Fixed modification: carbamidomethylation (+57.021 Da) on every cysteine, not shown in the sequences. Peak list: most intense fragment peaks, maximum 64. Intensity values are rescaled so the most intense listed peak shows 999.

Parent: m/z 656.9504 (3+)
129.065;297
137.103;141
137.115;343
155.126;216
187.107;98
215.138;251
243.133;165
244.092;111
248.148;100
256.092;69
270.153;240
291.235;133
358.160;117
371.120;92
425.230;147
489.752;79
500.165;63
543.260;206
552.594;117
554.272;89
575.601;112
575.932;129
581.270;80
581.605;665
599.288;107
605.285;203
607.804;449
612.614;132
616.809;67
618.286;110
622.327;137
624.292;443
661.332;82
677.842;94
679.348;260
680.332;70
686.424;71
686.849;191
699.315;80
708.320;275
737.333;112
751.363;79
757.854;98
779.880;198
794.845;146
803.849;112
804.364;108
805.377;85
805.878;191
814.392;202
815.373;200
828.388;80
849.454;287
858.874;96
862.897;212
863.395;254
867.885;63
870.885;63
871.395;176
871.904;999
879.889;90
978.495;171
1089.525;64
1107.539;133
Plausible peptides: {"GADS[Phospho]GEEK[Label:13C(6)15N(2)]EEGINR[Label:13C(6)15N(4)]EDK[Label:13C(6)15N(2)]": "almost certain"}
PTMs: phosphorylation on S4, a heavy SILAC label on K8, a heavy SILAC label on R14 and a heavy SILAC label on K17 | Monoisotopic mass: 1967.8320 Da | Precursor error: -1.3 ppm | Bonds covered: 12 of 16 | Source protein: Protein PBDC1 (PBDC1, Q9BVG4) | Organism: Homo sapiens | Residues whose order the peaks leave open: G1-A2, G11-I12, N13-E15
Assignments: 155.126 y1, 270.153 y2, 679.348 y5, 849.454 y7, 425.230 y7++, 978.495 y8, 489.752 y8++, 1107.539 y9, 554.272 y9++, 622.327 y10++, 686.849 y11++, 751.363 y12++, 779.880 y13++, 129.065 b2, 244.092 b3, 137.115 y1-H2O, 661.332 y5-H2O, 1089.525 y9-H2O, 677.842 y11-H2O++, 814.392 y14-H3PO4++, 871.904 y15-H3PO4++, 858.874 b16-H3PO4++, 624.292 p-H3PO4+++

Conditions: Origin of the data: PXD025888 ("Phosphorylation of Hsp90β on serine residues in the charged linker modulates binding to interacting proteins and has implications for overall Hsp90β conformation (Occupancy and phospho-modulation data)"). The sample was taken from Homo sapiens. What were the spectra measured on? Orbitrap Fusion.